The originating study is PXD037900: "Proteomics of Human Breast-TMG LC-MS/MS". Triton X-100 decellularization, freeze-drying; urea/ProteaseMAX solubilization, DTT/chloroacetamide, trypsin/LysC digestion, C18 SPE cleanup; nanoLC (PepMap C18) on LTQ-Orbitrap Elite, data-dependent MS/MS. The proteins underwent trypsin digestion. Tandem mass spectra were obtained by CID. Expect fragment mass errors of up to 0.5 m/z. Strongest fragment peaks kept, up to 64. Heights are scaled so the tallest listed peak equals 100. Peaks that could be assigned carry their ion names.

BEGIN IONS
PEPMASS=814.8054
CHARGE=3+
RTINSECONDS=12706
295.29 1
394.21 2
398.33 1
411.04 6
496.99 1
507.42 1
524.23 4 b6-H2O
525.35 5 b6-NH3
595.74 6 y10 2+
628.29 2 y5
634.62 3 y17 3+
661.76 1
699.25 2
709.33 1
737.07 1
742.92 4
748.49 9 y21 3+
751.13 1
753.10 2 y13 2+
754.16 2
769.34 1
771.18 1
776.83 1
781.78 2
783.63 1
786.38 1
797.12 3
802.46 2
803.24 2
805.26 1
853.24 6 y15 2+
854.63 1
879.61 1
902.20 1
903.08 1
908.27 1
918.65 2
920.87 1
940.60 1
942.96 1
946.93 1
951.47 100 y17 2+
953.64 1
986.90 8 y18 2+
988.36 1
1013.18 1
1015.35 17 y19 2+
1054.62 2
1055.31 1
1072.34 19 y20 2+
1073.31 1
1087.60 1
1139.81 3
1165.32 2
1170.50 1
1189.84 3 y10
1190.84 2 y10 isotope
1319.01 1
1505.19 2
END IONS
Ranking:
1. LSVNGAPVTVSVEPHTLLVQLLR (0.99)
PTMs: none | Elemental formula: C110H188N30O32 | Mass error: -2.5 ppm | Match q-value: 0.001 | Measured neutral mass: 2441.394 Da | Residues whose order the peaks leave open: L1-S2, P7-V8, T9-V10, S11-E13, P14-L18, V19-R23